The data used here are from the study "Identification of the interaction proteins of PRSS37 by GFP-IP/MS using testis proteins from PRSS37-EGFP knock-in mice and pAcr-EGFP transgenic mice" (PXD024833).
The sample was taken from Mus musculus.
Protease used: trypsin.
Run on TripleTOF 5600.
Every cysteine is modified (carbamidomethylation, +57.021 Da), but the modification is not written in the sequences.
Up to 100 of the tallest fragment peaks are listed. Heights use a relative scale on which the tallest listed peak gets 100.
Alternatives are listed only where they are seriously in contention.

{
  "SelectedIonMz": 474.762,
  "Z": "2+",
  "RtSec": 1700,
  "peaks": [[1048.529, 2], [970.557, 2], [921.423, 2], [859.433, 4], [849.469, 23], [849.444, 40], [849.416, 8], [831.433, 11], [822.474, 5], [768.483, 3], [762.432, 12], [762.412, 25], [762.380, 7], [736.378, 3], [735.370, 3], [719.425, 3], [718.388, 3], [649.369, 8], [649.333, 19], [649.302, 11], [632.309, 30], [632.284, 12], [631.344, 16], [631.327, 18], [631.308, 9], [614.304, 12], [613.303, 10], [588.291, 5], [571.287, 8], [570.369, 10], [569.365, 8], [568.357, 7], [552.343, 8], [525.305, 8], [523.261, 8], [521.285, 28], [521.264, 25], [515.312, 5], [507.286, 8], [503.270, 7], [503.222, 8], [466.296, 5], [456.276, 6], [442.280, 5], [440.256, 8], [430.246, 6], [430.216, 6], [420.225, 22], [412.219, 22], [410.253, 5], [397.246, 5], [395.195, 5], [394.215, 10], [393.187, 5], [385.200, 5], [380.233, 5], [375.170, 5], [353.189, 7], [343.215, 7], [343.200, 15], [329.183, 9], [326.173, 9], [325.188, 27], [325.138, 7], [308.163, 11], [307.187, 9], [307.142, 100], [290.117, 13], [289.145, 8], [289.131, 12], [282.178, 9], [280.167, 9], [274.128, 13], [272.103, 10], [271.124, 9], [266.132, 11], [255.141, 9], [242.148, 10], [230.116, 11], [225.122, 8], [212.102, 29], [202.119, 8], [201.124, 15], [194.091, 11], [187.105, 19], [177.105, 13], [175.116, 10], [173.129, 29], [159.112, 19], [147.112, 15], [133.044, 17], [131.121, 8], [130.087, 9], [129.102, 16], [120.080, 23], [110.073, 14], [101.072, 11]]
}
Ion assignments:
m/z 129.102: y1-H2O
m/z 130.087: y1-NH3
m/z 133.044: imm(C(cam))
m/z 147.112: y1
m/z 159.112: a2
m/z 187.105: b2
m/z 282.178: b3-H2O
m/z 289.131: y2-H2O
m/z 290.117: y2-NH3
m/z 307.142: y2
m/z 375.170: internal TLC
m/z 420.225: y3
m/z 456.276: internal IQTL
m/z 503.222: internal QTLC
m/z 521.264: y4
m/z 631.327: y5-H2O
m/z 632.309: y5-NH3
m/z 649.333: y5
m/z 762.412: y6
m/z 831.433: y7-H2O
m/z 849.444: y7
Hits:
1. VSIQTLCK - almost certain, 99%
PTMs: only the fixed ones | Monoisotopic mass: 947.5110 Da | Share of listed intensity explained: 38% | Bond coverage: 7 of 7 | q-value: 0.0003 | Protein's organism: Mus musculus | Measured neutral mass: 947.509 Da